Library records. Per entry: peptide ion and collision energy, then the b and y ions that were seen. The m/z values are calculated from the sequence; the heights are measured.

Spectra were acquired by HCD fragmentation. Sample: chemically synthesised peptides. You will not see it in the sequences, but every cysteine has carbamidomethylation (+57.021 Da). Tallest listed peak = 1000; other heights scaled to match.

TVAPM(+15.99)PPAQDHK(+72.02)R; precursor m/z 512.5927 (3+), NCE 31
175.119 58 <y1>
201.123 457 <b2>
256.651 29 <y3++>
272.160 69 <b3>
314.164 5 <y4++>
375.235 27 <y2>
413.712 11 <y6++>
462.238 162 <y7++>
510.765 682 <y8++>
512.294 1000 <y3>
516.249 17 <b5>
581.271 14 <b11++>
584.282 81 <y9++>
627.321 27 <y4>
632.809 130 <y10++>
668.327 74 <y11++>
755.379 17 <y5>
826.417 28 <y6>
909.450 6 <b9>
923.469 111 <y7>
1020.522 257 <y8>
1167.557 6 <y9>

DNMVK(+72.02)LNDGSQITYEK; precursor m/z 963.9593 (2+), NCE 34
147.113 77 <y1>
230.077 1000 <b2>
276.155 62 <y2>
361.118 393 <b3>
439.219 87 <y3>
460.186 46 <b4>
540.266 207 <y4>
653.350 66 <y5>
660.302 45 <b5>
925.463 99 <y8>
1040.490 65 <y9>
1154.532 174 <y10>
1267.616 144 <y11>
1467.733 110 <y12>

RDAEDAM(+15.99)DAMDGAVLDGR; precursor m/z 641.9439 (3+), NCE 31
175.119 620 <y1>
232.140 457 <y2>
343.172 161 <b3>
344.193 114 <y7++>
347.167 20 <y3>
403.161 173 <b7++>
460.251 316 <y4>
460.674 279 <b8++>
467.227 64 <y9++>
496.193 175 <b9++>
559.320 195 <y5>
587.242 168 <b5>
633.776 292 <y12++>
647.737 60 <b12++>
658.279 314 <b6>
683.256 95 <b13++>
687.378 611 <y7>
802.405 1000 <y8>
805.315 22 <b7>
920.341 380 <b8>
933.446 224 <y9>
991.379 267 <b9>
1119.510 172 <y11>
1122.419 72 <b10>
1365.505 29 <b13>

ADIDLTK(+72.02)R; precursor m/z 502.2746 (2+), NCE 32
175.119 169 <y1>
187.071 263 <b2>
295.187 35 <y4++>
300.155 61 <b3>
352.701 4 <y5++>
375.235 95 <y2>
409.243 27 <y6++>
415.182 97 <b4>
476.283 415 <y3>
528.266 12 <b5>
589.367 480 <y4>
629.314 2 <b6>
704.394 1000 <y5>
817.478 212 <y6>
932.505 54 <y7>

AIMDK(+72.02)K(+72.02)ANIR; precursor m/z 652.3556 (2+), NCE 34
175.119 193 <y1>
185.128 374 <b2>
288.203 93 <y2>
316.169 13 <b3>
337.203 6 <y5++>
402.246 182 <y3>
431.196 25 <b4>
437.261 102 <y6++>
473.283 478 <y4>
494.775 35 <y7++>
560.295 69 <y8++>
631.312 20 <b5>
673.399 566 <y5>
831.428 11 <b6>
873.515 480 <y6>
988.542 883 <y7>
1119.583 1000 <y8>
1232.667 6 <y9>